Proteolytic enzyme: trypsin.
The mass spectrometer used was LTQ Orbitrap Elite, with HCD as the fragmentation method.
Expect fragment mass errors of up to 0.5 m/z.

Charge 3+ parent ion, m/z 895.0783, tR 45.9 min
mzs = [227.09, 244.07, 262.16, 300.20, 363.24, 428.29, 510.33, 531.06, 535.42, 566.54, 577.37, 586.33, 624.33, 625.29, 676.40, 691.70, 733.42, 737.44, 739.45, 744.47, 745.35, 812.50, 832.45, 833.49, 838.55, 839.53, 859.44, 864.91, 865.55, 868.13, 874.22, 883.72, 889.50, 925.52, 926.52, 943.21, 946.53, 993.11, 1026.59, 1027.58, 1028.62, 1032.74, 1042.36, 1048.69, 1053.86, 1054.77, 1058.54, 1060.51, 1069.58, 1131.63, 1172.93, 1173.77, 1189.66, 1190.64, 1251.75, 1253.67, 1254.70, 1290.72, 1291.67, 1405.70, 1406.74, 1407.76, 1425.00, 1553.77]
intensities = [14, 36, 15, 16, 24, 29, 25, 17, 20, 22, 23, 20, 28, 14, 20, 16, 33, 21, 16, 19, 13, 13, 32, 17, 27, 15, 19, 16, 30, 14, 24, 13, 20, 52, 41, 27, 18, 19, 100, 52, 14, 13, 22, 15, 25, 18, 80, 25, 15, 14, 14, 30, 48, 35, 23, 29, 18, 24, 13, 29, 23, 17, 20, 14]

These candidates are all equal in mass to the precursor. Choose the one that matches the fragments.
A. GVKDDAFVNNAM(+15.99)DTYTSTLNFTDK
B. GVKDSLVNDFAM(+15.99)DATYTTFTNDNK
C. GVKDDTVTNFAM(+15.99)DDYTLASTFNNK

A (GVKDDAFVNNAM(+15.99)DTYTSTLNFTDK).

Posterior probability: 99%
Marked peaks:
262.16: y2
363.24: y3
510.33: y4
531.06: b10(2+)
566.54: b11(2+)
586.33: b6
624.33: y5
625.29: y5 13C
733.42: b7
737.44: y6
812.50: y14(2+)
832.45: b8
833.49: b8 13C
838.55: y7
839.53: y7 13C
889.50: p-18(3+)
925.52: y8
946.53: b9
1026.59: y9
1027.58: y9 13C
1060.51: b10
1131.63: b11
1189.66: y10
1190.64: y10 13C
1290.72: y11
1291.67: y11 13C
1405.70: y12
1406.74: y12 13C